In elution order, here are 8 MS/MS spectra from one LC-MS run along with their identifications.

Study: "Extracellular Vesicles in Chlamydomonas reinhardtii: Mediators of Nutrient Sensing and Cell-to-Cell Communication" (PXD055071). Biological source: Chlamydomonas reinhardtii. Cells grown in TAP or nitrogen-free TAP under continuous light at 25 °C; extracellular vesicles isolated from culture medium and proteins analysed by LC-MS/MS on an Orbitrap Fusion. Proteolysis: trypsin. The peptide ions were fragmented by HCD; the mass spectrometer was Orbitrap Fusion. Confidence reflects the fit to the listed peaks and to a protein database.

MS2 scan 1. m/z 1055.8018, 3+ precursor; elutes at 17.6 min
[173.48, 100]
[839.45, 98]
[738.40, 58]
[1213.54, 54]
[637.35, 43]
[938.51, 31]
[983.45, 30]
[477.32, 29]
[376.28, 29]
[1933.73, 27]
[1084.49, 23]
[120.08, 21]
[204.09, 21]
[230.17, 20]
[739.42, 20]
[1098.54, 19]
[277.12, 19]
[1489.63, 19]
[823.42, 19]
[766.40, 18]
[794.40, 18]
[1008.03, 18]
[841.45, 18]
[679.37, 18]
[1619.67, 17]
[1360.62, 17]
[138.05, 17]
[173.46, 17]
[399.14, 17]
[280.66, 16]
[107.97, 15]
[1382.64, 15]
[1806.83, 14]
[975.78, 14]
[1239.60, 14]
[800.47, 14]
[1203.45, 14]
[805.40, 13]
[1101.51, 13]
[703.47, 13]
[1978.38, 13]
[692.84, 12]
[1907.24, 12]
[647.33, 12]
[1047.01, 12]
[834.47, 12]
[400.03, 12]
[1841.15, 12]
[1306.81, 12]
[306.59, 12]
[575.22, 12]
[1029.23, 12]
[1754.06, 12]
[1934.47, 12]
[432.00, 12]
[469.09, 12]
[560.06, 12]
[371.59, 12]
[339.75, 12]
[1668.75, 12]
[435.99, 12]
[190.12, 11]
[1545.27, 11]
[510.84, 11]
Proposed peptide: (tmt)-YTGQSGC(cam)TEFEETGSGM(ox)C(cam)VTTC(cam)TK(tmt) - high
Modifications: a TMT 6/10/11-plex tag on the N-terminus, carbamidomethylation on C7, oxidation on M17, carbamidomethylation on C18, carbamidomethylation on C22 and a TMT 6/10/11-plex tag on K24; Precursor mass error: +0.7 ppm; Explained intensity: 45%; Residues whose order the peaks leave open: Y1-Q4, E12-M17
Assigned peaks:
mz,ion
120.08,immonium F
230.17,whole tag
277.12,int(EF)
376.28,y_1
477.32,y_2
637.35,y_3
679.37,b_4
738.40,y_4
766.40,b_5
805.40,b_6-H2O
823.42,b_6
839.45,y_5
938.51,y_6
983.45,b_7
1084.49,b_8
1098.54,y_7
1213.54,b_9
1360.62,b_10
1489.63,b_11

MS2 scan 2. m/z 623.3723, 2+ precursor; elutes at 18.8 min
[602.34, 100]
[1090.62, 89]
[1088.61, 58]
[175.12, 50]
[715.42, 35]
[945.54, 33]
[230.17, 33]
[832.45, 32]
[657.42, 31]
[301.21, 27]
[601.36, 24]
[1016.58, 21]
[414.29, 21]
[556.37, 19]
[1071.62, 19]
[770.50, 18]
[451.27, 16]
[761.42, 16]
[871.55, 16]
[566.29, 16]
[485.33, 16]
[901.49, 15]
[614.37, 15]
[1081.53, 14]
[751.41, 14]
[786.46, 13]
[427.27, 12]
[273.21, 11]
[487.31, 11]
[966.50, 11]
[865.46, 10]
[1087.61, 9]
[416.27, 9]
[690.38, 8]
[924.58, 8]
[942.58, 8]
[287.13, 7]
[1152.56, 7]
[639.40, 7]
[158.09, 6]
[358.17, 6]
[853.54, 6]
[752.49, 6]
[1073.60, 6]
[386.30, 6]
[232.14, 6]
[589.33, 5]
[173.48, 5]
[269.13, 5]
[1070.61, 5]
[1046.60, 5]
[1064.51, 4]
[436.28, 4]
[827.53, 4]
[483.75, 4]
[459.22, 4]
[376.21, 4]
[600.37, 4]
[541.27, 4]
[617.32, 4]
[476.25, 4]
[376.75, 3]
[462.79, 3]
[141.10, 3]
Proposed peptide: (tmt)-ALAATLTAER - high
Modifications: a TMT 6/10/11-plex tag on the N-terminus; Precursor mass error: +0.7 ppm; Explained intensity: 44%; From protein: Uncharacterized protein (CHLRE_04g215250v5, A0A2K3DTS5); Residues whose order the peaks leave open: none
Assigned peaks:
mz,ion
158.09,y_1-NH3
175.12,y_1
230.17,whole tag
273.21,a_1
287.13,y_2-NH3
301.21,b_1
358.17,y_3-NH3
386.30,a_2
414.29,b_2
459.22,y_4-NH3
476.25,y_4
485.33,b_3
556.37,b_4
589.33,y_5
614.37,precursor-H2O++
639.40,b_5-H2O
657.42,b_5
690.38,y_6
752.49,b_6-H2O
761.42,y_7
770.50,b_6
832.45,y_8
853.54,b_7-H2O
871.55,b_7
924.58,b_8-H2O
942.58,b_8
945.54,y_9
1071.62,b_9

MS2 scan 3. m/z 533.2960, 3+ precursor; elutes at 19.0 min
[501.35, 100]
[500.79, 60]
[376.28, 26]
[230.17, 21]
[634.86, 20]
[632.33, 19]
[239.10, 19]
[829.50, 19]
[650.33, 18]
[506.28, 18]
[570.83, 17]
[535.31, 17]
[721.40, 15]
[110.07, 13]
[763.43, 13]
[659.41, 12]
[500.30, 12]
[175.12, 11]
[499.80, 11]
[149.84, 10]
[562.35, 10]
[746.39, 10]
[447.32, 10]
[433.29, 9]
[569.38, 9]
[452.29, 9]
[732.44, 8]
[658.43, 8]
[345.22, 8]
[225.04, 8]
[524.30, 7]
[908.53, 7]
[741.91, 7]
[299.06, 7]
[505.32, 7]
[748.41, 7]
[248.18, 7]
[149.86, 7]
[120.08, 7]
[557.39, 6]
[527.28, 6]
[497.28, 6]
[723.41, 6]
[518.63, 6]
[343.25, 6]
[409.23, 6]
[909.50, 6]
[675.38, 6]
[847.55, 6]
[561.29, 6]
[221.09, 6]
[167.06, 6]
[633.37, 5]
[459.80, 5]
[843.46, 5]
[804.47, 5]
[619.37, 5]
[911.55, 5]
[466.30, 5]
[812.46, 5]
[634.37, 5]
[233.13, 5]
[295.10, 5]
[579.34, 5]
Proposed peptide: (tmt)-EAMAHPYLAPIR - fairly high
Modifications: a TMT 6/10/11-plex tag on the N-terminus; Precursor mass error: +0.8 ppm; Explained intensity: 14%; From protein: non-specific serine/threonine protein kinase (CHLRE_14g619166v5, A0A2K3CXV1); Residues whose order the peaks leave open: E1-M3, L8-I11
Assigned peaks:
mz,ion
110.07,immonium H
175.12,y_1
230.17,whole tag
561.29,b_3
569.38,y_5
632.33,b_4
732.44,y_6
829.50,y_7

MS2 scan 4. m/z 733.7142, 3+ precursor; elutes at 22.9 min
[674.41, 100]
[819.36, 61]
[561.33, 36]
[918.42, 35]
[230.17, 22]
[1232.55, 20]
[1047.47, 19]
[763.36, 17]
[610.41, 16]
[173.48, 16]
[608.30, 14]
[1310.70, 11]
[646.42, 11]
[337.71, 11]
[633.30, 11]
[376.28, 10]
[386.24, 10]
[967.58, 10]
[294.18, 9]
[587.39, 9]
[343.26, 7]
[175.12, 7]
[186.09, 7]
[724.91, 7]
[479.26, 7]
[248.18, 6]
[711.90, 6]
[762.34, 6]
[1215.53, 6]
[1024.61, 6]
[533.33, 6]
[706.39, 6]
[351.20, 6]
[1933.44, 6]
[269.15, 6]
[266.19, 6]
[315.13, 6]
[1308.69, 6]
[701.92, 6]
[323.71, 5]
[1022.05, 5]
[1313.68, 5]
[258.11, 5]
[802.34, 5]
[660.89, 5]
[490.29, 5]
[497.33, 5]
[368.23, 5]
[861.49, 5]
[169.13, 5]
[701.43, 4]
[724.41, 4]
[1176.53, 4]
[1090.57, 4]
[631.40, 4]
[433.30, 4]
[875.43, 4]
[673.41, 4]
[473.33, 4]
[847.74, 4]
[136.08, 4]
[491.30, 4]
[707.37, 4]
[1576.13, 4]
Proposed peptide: (tmt)-IM(ox)ALPPVGQEVGENENTR - high
Modifications: a TMT 6/10/11-plex tag on the N-terminus and oxidation on M2; Precursor mass error: +0.2 ppm; Explained intensity: 68%; From protein: Gliding motility related CaM kinase (CHLRE_16g665364v5, Q6V8K6); Residues whose order the peaks leave open: P5-V7, N14-T17
Assigned peaks:
mz,ion
175.12,y_1
186.09,int(GQ)
230.17,whole tag
258.11,int(QE)
294.18,int(PPV)
315.13,int(GQE)
343.26,b_1
351.20,int(PPVG)
479.26,int(PPVGQ)
490.29,b_2
497.33,b_3-CH4SO
533.33,a_3
561.33,b_3
608.30,int(PPVGQE)
610.41,b_4-CH4SO
633.30,y_5
646.42,a_4
674.41,b_4
762.34,y_6
763.36,y_14++
802.34,y_7-NH3
819.36,y_7
918.42,y_8
967.58,b_7
1024.61,b_8
1047.47,y_9
1215.53,y_11-NH3
1232.55,y_11

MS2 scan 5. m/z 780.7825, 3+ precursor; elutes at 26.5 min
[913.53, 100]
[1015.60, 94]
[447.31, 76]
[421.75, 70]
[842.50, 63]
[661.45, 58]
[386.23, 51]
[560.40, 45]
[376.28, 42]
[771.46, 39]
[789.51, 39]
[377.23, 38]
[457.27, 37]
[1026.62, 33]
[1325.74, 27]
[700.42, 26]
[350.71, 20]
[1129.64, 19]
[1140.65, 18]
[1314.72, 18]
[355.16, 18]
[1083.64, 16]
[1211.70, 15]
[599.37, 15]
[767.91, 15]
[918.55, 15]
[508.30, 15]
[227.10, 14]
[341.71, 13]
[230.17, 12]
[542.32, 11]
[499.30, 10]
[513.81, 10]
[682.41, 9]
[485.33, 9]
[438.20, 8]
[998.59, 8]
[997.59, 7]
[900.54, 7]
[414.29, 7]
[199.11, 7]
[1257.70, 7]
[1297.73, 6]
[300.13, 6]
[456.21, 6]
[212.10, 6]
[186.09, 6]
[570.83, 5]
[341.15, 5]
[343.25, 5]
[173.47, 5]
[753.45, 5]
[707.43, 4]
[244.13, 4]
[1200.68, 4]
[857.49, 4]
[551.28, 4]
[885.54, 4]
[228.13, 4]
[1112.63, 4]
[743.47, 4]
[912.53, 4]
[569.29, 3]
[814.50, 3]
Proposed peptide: (tmt)-LAANTAAALGGANPEQTLAK(tmt) - high
Modifications: a TMT 6/10/11-plex tag on the N-terminus and a TMT 6/10/11-plex tag on K20; Precursor mass error: +1.8 ppm; Explained intensity: 75%; Residues whose order the peaks leave open: none
Assigned peaks:
mz,ion
186.09,int(AN)
199.11,int(PE-CO)
212.10,int(NP)
227.10,int(PE)
228.13,int(LGG)
230.17,whole tag
244.13,int(TAA)
300.13,int(GGAN)
341.15,int(NPE)
343.25,b_1
355.16,int(PEQ)
376.28,y_1
414.29,b_2
447.31,y_2
456.21,int(PEQT)
485.33,b_3
499.30,y_7-H2O++
508.30,y_7++
560.40,y_3
569.29,int(PEQTL)
599.37,b_4
661.45,y_4
682.41,b_5-H2O
700.42,b_5
753.45,b_6-H2O
771.46,b_6
789.51,y_5
814.50,a_7
842.50,b_7
885.54,a_8
900.54,y_6-H2O
913.53,b_8
918.55,y_6
997.59,y_7-H2O
998.59,y_7-H2O isotope
1015.60,y_7
1026.62,b_9
1083.64,b_10
1129.64,y_8
1140.65,b_11
1200.68,y_9
1211.70,b_12
1257.70,y_10
1314.72,y_11
1325.74,b_13

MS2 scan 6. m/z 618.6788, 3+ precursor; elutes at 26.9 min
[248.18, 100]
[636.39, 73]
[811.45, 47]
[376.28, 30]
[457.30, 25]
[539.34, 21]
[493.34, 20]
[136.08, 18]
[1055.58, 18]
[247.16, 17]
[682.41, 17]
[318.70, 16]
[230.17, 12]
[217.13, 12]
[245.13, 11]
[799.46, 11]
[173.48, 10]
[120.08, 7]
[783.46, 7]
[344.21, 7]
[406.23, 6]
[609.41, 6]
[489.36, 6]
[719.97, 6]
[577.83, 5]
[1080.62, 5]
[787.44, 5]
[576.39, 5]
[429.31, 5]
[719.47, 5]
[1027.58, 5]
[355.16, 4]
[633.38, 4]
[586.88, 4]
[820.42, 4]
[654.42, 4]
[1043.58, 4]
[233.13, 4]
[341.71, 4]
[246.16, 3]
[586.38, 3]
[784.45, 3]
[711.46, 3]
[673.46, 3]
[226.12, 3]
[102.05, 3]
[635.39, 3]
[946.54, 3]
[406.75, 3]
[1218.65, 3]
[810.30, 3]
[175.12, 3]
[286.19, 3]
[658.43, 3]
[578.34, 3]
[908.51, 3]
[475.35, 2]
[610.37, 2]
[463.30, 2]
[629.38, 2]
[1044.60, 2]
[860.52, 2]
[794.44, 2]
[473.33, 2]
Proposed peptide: (tmt)-NLPQEPFYPYK(tmt) - high
Modifications: a TMT 6/10/11-plex tag on the N-terminus and a TMT 6/10/11-plex tag on K11; Precursor mass error: +0.9 ppm; Explained intensity: 57%; From protein: Peptidase C1A papain C-terminal domain-containing protein (CHLRE_02g095087v5, A0A2K3E1P5); Residues whose order the peaks leave open: P3-Q4
Assigned peaks:
mz,ion
102.05,immonium E
120.08,immonium F
136.08,immonium Y
217.13,int(PF-CO)
226.12,int(PQ)
230.17,whole tag
245.13,int(PF)
318.70,y_3++
344.21,b_1
355.16,int(PQE)
376.28,y_1
429.31,a_2
457.30,b_2
539.34,y_2
636.39,y_3
654.42,a_4
682.41,b_4
783.46,a_5
799.46,y_4
811.45,b_5
908.51,b_6
1027.58,a_7
1043.58,y_6
1055.58,b_7

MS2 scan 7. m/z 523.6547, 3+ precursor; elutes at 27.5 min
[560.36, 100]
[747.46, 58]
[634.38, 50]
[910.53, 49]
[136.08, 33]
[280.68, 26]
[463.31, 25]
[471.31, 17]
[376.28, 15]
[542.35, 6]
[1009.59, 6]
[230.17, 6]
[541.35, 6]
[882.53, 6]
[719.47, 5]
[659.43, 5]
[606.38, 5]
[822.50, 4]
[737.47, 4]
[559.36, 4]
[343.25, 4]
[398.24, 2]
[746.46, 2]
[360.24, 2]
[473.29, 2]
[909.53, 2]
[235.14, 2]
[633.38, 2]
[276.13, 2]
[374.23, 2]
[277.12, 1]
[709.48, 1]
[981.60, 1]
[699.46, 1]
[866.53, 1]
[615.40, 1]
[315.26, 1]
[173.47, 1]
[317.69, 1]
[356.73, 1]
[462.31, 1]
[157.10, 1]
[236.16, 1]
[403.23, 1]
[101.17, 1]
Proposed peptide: (tmt)-IQYIYVPSK(tmt) - high
Modifications: a TMT 6/10/11-plex tag on the N-terminus and a TMT 6/10/11-plex tag on K9; Precursor mass error: +2.7 ppm; Explained intensity: 90%; From protein: H/ACA ribonucleoprotein complex subunit 2 (CHLRE_16g690500v5, A8JB67); Residues whose order the peaks leave open: none
Assigned peaks:
mz,ion
136.08,immonium Y
230.17,whole tag
280.68,y_3++
315.26,a_1
343.25,b_1
376.28,y_1
463.31,y_2
471.31,b_2
542.35,y_3-H2O
560.36,y_3
606.38,a_3
634.38,b_3
659.43,y_4
719.47,a_4
747.46,b_4
822.50,y_5
882.53,a_5
910.53,b_5
981.60,a_6
1009.59,b_6

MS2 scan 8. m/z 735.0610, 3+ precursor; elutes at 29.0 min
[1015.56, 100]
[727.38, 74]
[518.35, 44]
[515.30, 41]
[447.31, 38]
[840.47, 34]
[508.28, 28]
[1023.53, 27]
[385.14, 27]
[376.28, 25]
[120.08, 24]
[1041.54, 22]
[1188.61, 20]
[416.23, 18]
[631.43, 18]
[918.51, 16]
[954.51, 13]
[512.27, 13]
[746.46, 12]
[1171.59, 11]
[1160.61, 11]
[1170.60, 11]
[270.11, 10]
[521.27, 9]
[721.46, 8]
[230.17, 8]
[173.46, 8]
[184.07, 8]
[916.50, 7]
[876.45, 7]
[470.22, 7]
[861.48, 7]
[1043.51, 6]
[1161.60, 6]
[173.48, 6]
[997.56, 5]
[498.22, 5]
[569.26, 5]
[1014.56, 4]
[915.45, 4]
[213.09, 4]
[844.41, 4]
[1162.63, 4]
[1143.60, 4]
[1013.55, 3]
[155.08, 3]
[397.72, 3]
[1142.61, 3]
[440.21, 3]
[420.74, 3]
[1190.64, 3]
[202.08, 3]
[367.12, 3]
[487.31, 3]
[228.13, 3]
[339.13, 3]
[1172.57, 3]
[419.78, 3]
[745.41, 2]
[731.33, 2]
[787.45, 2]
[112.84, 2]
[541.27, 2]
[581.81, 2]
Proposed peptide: (tmt)-ADVPDINSFPGDDLAAK(tmt) - high
Modifications: a TMT 6/10/11-plex tag on the N-terminus and a TMT 6/10/11-plex tag on K17; Precursor mass error: +1.7 ppm; Explained intensity: 84%; From protein: Uncharacterized protein (CHLRE_13g584200v5, A8HU96); Residues whose order the peaks leave open: A1-D2, P4-D5
Assigned peaks:
mz,ion
120.08,immonium F
155.08,int(PG)
184.07,int(NS-H2O)
202.08,int(NS)
213.09,int(PD)
228.13,int(IN)
230.17,whole tag
270.11,int(PGD)
376.28,y_1
385.14,int(PGDD)
416.23,b_2
447.31,y_2
487.31,a_3
498.22,int(PGDDL)
508.28,y_8++
515.30,b_3
518.35,y_3
569.26,int(PGDDLA)
581.81,y_9++
631.43,y_4
727.38,b_5
746.46,y_5
840.47,b_6
861.48,y_6
918.51,y_7
954.51,b_7
1013.55,a_8
1014.56,a_8 isotope
1015.56,y_8
1023.53,b_8-H2O
1041.54,b_8
1160.61,a_9
1162.63,y_9
1170.60,b_9-H2O
1171.59,b_9-NH3
1188.61,b_9